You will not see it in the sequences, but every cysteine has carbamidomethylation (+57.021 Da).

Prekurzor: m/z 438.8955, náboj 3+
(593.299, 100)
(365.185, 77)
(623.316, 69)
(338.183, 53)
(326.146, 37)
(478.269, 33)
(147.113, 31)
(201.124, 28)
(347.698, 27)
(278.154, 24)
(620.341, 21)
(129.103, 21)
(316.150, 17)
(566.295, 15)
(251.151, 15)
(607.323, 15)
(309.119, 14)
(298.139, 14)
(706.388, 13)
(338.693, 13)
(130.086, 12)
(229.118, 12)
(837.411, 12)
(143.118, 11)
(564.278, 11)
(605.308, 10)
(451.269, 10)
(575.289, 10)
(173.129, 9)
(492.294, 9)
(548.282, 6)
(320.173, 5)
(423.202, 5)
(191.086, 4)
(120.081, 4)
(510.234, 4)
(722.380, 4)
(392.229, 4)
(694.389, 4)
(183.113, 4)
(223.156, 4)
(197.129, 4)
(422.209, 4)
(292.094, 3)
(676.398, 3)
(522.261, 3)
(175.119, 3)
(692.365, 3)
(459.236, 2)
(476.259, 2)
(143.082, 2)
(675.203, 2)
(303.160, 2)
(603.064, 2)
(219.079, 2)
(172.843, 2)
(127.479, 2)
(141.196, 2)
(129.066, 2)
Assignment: SLHLDGVDLSMK [0.99]
Calculated monoisotopic mass: 1313.6649 Da | Precursor error: -0.2 ppm | Protein match: Maternal protein tudor-like isoform X1 (LOC113498000, A0A7E5VZE7) | Neutral mass: 1313.665 Da
Marked peaks:
mz,ion
129.103,y1-H2O
130.086,y1-NH3
147.113,y1
173.129,a2
183.113,b2-H2O
191.086,internal SM-CO
201.124,b2
219.079,internal SM
223.156,internal LH-CO
229.118,internal LD
251.151,internal LH
278.154,y2
298.139,internal DLS-H2O
303.160,b6-H2O++
316.150,internal DLS
320.173,b3-H2O
338.183,b3
365.185,y3
423.202,internal HLDG
451.269,b4
478.269,y4
548.282,b5-H2O
566.295,b5
575.289,y5-H2O
593.299,y5
605.308,b6-H2O
623.316,b6
692.365,y6
694.389,a7
722.380,b7
837.411,b8

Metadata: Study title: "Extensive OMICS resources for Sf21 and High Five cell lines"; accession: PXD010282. Organisms in this study: Spodoptera frugiperda and Trichoplusia ni. Sample conditions: strain: High Five; material: cells; extract: tryptic peptides, high pH reversed-phase prefractionated; method: MaxQuant Andromeda peak list, HCD FTMS. Protein cleavage by trypsin. These are deconvoluted peaks, so an ion of higher charge, the precursor included, can appear at its 1+ m/z.